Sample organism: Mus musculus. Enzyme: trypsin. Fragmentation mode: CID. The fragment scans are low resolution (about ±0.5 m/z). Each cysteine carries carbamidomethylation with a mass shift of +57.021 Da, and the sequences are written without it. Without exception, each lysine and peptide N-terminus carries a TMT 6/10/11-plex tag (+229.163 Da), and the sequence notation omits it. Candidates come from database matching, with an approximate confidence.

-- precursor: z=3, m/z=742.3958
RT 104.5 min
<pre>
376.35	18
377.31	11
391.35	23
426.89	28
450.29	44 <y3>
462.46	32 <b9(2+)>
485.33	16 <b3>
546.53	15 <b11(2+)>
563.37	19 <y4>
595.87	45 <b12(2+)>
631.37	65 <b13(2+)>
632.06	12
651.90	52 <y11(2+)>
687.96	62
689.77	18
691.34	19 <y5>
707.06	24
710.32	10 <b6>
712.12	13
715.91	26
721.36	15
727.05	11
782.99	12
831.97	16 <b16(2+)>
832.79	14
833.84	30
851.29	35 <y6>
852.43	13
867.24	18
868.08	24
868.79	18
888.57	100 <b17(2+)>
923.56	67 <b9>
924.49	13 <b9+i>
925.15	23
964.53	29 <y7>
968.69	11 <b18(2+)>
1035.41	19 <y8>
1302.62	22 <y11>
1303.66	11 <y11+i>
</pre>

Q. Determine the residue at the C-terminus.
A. Arginine (R).

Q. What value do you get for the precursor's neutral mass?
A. Take the m/z, subtract 1.00728, multiply what remains by 3, and you get 2224.166 Da.

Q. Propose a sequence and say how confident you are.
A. GVVPGAAAAPAVAICQLCDR
Certainty: 0.99
Other contenders: none

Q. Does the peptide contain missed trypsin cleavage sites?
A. Missed cleavages: none.

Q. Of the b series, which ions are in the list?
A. b3, b6, b9, b11, b12, b13, b16, b17 and b18.

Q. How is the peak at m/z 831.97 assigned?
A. m/z 831.97 = b16(2+); the first 16 residues (GVVPGAAAAPAVAICQ), charge 2+.

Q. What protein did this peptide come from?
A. Tripartite motif-containing protein 67 (Trim67, Q505D9), residues 189 to 208.